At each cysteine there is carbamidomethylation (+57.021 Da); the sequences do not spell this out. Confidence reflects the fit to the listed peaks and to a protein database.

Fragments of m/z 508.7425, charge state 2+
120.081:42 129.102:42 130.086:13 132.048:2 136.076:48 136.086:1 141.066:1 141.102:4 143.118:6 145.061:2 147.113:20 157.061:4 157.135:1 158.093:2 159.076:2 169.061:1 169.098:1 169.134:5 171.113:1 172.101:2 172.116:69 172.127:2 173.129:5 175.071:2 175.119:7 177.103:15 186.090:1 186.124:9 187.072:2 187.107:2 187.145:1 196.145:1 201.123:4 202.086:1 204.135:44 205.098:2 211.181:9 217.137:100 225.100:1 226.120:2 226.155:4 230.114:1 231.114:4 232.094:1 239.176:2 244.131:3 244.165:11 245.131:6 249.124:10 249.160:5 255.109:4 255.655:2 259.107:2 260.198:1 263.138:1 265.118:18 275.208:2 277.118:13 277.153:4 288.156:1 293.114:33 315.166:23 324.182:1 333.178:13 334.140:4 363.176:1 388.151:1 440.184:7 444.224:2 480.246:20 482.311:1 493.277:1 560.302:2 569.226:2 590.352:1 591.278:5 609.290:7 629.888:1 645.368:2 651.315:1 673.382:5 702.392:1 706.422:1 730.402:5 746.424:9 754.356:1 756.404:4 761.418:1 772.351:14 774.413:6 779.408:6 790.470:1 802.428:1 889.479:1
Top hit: MIYEFEGK
Probability: 0.99
Molecular formula: C47H69N9O14S | Monoisotopic mass: 1015.4685 Da | Precursor mass error: +1.9 ppm | Share of listed intensity explained: 67% | Backbone bonds with an ion: 6 of 7 | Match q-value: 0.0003
Fragment ions:
120.081 → imm F
129.102 → y1-H2O
130.086 → y1-NH3
136.076 → imm Y
147.113 → y1
159.076 → int(EG-CO)
169.061 → int(EG-H2O)
186.124 → y2-H2O
187.072 → int(EG)
187.107 → y2-NH3
204.135 → y2
217.137 → a2
245.131 → b2
249.124 → int(EF-CO)
249.160 → int(IY-CO)
259.107 → int(EF-H2O)
265.118 → int(YE-CO)
277.118 → int(EF)
277.153 → int(IY)
293.114 → int(YE)
315.166 → y3-H2O
333.178 → y3
334.140 → int(FEG)
440.184 → int(YEF)
480.246 → y4
569.226 → int(YEFE)
591.278 → y5-H2O
609.290 → y5
772.351 → y6

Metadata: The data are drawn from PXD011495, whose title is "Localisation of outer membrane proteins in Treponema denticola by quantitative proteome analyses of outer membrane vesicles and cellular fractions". This one is from Treponema denticola ATCC 35405. The sample: strain: ATCC 35405. The sample was digested using trypsin. The fragmentation method was HCD, and the measurements were made on Q Exactive.